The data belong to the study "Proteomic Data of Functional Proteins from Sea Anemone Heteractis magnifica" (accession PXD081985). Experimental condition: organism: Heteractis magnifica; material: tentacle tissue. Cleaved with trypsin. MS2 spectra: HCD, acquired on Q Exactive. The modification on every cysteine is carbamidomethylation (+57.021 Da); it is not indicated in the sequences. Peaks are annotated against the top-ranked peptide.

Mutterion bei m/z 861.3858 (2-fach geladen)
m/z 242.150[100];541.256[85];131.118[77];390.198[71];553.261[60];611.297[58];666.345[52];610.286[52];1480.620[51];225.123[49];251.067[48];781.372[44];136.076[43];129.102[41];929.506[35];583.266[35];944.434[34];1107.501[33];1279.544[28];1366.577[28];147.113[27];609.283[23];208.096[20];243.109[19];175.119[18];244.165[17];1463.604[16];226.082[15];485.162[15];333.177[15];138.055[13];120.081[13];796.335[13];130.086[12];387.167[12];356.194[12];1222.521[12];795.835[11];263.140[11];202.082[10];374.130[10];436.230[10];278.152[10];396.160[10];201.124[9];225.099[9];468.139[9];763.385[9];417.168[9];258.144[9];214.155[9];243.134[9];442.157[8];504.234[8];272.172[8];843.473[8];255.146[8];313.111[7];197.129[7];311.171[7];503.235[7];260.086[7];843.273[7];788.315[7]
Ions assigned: 129.102 (y1-H2O); 130.086 (y1-NH3); 136.076 (immonium Y); 147.113 (y1); 202.082 (int(NS)); 214.155 (a2); 225.123 (b2-NH3); 242.150 (b2); 243.109 (int(QN)); 258.144 (y2-H2O); 260.086 (int(SGD)); 333.177 (y3); 356.194 (b3); 374.130 (int(NSGD)); 390.198 (y4); 442.157 (int(DYY)); 553.261 (y5); 666.345 (y6); 781.372 (y7); 795.835 (y14-H2O++); 796.335 (y14-NH3++); 944.434 (y8); 1107.501 (y9); 1222.521 (y10); 1279.544 (y11); 1366.577 (y12); 1463.604 (y13-NH3); 1480.620 (y13)
Putative peptide: IQNSGDYYDLYGGEK 0.99
Mods: none | Formula: C76H108N18O28 | Calculated mass: 1720.7580 Da | Error: -0.6 ppm | Backbone bonds with an ion: 12 of 14 | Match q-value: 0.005 | Observed mass: 1720.757 Da | Residues whose order the peaks leave open: I1-Q2, G13-E14